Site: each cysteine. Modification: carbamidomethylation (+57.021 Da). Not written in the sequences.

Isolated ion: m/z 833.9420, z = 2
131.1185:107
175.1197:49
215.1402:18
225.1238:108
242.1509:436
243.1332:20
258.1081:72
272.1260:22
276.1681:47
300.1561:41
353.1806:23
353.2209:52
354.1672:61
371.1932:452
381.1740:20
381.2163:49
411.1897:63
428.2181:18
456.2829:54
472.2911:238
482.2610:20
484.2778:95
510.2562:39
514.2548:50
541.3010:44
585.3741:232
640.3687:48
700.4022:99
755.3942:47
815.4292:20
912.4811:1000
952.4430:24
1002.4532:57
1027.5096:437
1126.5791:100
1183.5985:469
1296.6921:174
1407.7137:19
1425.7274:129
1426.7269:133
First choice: LQELGVDPDDLPVTR
Estimated confidence: 0.99
Modifications: none; Theoretical neutral mass: 1665.8574 Da; Precursor error: +7.2 ppm; Backbone bonds with an ion: 12 of 14; Species: Homo sapiens; Neutral mass: 1665.869 Da; Order taken from the database: L1-Q2, P12-V13
Fragment annotation: 175.1197 (y1), 215.1402 (EL-CO internal), 225.1238 (b2-NH3), 242.1509 (b2), 243.1332 (EL internal), 258.1081 (QE internal), 272.1260 (GVD internal), 276.1681 (y2), 300.1561 (ELG internal), 353.1806 (b3-H2O), 354.1672 (b3-NH3), 371.1932 (b3), 428.2181 (QELG internal), 456.2829 (a4), 472.2911 (y4), 484.2778 (b4), 514.2548 (y9++), 541.3010 (b5), 585.3741 (y5), 640.3687 (b6), 700.4022 (y6), 755.3942 (b7), 815.4292 (y7), 912.4811 (y8), 1027.5096 (y9), 1126.5791 (y10), 1183.5985 (y11), 1296.6921 (y12), 1407.7137 (y13-H2O), 1425.7274 (y13), 1426.7269 (y13 isotope)

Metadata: Sample from Homo sapiens. How were the ions fragmented? By HCD.